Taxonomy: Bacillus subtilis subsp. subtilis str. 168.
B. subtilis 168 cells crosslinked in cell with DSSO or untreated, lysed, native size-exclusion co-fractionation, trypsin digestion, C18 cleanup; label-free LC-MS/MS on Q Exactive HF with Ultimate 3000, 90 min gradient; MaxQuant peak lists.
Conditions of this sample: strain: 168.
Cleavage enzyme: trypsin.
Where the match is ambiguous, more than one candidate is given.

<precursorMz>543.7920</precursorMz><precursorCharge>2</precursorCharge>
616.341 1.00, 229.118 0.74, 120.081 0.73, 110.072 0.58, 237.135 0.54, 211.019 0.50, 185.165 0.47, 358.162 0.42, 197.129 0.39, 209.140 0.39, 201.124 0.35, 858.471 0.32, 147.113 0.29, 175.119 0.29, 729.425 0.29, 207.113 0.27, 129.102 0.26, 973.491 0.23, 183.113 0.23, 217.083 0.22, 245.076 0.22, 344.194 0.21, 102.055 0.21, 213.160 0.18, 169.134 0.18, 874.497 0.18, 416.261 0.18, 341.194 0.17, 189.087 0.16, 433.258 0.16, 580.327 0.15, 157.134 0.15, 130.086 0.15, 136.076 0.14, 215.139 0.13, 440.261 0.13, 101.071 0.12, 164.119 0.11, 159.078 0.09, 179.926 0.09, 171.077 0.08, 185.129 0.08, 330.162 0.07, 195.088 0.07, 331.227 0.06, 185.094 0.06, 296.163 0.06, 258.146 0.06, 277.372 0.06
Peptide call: LDEIAEQLR
P(correct): 99%
Elemental formula: C46H79N13O17; Calculated monoisotopic mass: 1085.5717 Da; Matched intensity: 35%; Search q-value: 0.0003; Species: Bacillus subtilis; Precursor neutral mass: 1085.569 Da; Order not shown by the fragments: A5-E6, Q7-L8
Peak assignments:
616.341 1.00 = y5, 229.118 0.74 = b2, 120.081 0.73 = n/a, 110.072 0.58 = n/a, 237.135 0.54 = n/a, 211.019 0.50 = n/a, 185.165 0.47 = n/a, 358.162 0.42 = b3, 197.129 0.39 = n/a, 209.140 0.39 = n/a, 201.124 0.35 = a2, 858.471 0.32 = y7, 147.113 0.29 = n/a, 175.119 0.29 = y1, 729.425 0.29 = y6, 207.113 0.27 = n/a, 129.102 0.26 = n/a, 973.491 0.23 = y8, 183.113 0.23 = n/a, 217.083 0.22 = n/a, 245.076 0.22 = n/a, 344.194 0.21 = n/a, 102.055 0.21 = Imm-E, 213.160 0.18 = n/a, 169.134 0.18 = n/a, 874.497 0.18 = n/a, 416.261 0.18 = y3, 341.194 0.17 = n/a, 189.087 0.16 = n/a, 433.258 0.16 = n/a, 580.327 0.15 = n/a, 157.134 0.15 = n/a, 130.086 0.15 = n/a, 136.076 0.14 = n/a, 215.139 0.13 = n/a, 440.261 0.13 = n/a, 101.071 0.12 = Imm-Q, 164.119 0.11 = n/a, 159.078 0.09 = n/a, 179.926 0.09 = n/a, 171.077 0.08 = n/a, 185.129 0.08 = n/a, 330.162 0.07 = a3, 195.088 0.07 = n/a, 331.227 0.06 = n/a, 185.094 0.06 = n/a, 296.163 0.06 = n/a, 258.146 0.06 = n/a, 277.372 0.06 = n/a